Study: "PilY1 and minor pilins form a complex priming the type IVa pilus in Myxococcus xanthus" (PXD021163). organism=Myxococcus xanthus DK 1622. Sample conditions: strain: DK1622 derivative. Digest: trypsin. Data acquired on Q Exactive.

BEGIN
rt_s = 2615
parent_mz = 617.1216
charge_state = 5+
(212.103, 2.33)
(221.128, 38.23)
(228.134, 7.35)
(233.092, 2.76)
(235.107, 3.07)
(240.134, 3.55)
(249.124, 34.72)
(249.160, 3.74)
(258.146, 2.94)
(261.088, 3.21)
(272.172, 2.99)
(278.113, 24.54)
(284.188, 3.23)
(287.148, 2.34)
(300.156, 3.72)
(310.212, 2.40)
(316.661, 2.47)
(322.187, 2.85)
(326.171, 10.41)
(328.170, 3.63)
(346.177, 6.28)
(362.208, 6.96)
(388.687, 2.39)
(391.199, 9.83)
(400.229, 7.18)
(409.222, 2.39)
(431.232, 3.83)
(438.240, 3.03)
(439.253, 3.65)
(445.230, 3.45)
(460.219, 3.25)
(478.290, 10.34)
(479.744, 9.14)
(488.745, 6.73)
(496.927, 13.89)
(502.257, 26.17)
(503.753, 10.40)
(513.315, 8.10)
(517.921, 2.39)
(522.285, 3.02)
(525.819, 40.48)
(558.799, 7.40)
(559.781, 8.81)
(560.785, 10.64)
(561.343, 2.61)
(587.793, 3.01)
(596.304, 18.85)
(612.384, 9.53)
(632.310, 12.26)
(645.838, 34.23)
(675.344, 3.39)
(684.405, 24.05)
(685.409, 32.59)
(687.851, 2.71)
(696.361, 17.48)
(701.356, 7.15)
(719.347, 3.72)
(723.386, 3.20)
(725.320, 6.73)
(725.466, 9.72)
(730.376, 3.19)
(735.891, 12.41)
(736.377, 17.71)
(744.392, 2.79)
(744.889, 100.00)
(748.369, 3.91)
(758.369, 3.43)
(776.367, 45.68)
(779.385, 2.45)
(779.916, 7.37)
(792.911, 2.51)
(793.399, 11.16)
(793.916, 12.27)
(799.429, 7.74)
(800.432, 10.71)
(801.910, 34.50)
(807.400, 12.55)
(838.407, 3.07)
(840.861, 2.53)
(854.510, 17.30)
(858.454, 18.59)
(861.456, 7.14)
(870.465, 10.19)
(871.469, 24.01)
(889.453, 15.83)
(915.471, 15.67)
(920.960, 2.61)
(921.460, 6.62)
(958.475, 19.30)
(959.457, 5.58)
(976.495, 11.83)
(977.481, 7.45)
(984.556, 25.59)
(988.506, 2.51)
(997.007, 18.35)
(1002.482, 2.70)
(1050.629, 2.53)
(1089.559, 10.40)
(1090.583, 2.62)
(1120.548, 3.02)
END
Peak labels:
* 322.19 = y2 +FR
* 478.29 = y3 +R
* 730.38 = y5 +HD
* 560.79 = y8^2 +YQV
* 596.30 = y9^2 +A
* 645.84 = y10^2 +V
* 696.36 = y11^2 +T
* 744.89 = y12^2 +P
* 496.93 = y12^3
* 801.91 = y13^2 +N
* 858.45 = y14^2 +I
* 915.47 = y15^2 +N
* 997.01 = y16^2 +Y
* 632.31 = b5
* 316.66 = b5^2
* 719.35 = b6 +S
* 776.37 = b7 +G
* 388.69 = b7^2
* 889.45 = b8 +L
* 445.23 = b8^2
* 976.50 = b9 +S
* 488.75 = b9^2
* 1089.56 = b10 +I
* 587.79 = y9-NH3^2
* 687.85 = y11-NH3^2
* 735.89 = y12-H2O^2
* 736.38 = y12-NH3^2
* 792.91 = y13-H2O^2
* 793.40 = y13-NH3^2
* 287.15 = b2-NH3
* 958.48 = b9-H2O
* 959.46 = b9-NH3
* 479.74 = b9-H2O^2
* 748.37 = a7
* 861.46 = a8
* 212.10 = int(NP)
* 228.13 = int(NI)
* 235.11 = int(AY)
* 240.13 = int(SGL-H2O)
* 258.15 = int(SGL)
* 278.11 = int(YN)
* 391.20 = int(IYN)
Match: FRAQESGLSIYNINPTVAYQVHDRFR (confidence 99%)
PTMs: none
Theoretical neutral mass: 3080.5581 Da
Precursor mass error: +4.4 ppm
Share of listed intensity explained: 52%
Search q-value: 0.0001
Taxon: Myxococcus xanthus
Observed mass: 3080.572 Da
Residues the ladder does not order: F1-E5, Y19-V21, H22-D23, F25-R26